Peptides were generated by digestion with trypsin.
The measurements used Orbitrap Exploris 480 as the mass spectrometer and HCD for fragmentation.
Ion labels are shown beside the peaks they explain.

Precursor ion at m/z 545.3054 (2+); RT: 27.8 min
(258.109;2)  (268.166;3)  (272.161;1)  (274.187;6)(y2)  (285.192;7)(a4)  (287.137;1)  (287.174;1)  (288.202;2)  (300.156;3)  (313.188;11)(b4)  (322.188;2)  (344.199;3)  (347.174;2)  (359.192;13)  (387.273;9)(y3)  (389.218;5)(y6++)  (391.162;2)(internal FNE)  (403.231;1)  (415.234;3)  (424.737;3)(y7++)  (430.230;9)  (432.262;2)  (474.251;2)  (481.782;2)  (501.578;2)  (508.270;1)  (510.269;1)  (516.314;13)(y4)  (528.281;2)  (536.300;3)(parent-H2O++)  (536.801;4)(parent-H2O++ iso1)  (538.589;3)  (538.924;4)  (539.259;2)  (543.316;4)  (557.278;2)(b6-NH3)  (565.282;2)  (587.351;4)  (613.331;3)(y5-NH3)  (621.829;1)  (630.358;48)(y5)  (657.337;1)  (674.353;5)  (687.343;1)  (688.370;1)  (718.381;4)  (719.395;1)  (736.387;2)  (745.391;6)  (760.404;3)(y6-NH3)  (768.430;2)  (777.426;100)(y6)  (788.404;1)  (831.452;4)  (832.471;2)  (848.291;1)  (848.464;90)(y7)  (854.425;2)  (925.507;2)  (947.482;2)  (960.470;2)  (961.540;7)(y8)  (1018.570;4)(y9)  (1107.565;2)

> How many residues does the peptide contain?
10 amino acid residues.

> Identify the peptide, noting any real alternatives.
AGLAFNELVR
Confidence: 0.99
Alternative assignments: none close
Another precursor seems to contribute: GQATGLFSQAMIAPDK, charge 3, m/z 545.61; its peaks: y3 359.192, y4 430.230, b6 528.281, y5 543.316, y6 674.353, y7 745.391